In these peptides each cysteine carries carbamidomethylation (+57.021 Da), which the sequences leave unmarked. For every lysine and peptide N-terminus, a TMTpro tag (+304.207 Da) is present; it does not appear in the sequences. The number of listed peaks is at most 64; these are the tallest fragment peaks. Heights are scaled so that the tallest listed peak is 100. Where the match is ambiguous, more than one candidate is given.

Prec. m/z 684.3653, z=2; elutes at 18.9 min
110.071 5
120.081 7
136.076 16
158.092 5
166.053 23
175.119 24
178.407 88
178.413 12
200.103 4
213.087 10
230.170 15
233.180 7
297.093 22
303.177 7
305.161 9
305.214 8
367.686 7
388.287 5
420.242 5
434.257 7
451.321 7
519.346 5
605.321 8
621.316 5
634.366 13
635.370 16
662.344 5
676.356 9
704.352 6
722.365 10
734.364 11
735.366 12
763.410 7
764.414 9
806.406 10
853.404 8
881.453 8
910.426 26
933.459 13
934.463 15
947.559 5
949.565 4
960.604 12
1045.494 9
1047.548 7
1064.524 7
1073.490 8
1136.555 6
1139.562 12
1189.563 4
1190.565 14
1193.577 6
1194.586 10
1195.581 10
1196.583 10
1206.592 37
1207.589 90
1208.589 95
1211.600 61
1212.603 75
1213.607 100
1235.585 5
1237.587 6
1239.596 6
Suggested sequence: GNEEAQIFR
Certainty: leaning, 70%
Also possible: anything else [doubtful, 30%]
Peak labels: 120.081 F immonium, 158.092 y1-NH3, 175.119 y1, 305.161 y2-NH3, 305.214 whole tag, 605.321 b3, 634.366 y5, 734.364 b4, 763.410 y6, 933.459 b6, 934.463 b6 M+1

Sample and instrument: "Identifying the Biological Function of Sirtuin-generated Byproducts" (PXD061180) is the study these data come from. The origin of the sample is Homo sapiens. Sample conditions: strain: HCT116; material: cell lysate; extract: soluble fraction after 48-58 °C heat gradient; multiplexed treatments: water control, O-acetyl-ADP-ribose, ADP-ribose, nicotinamide, NAD, AMP (1 mM each). Protease used: trypsin. Which instrument and fragmentation? Orbitrap Fusion Lumos and HCD.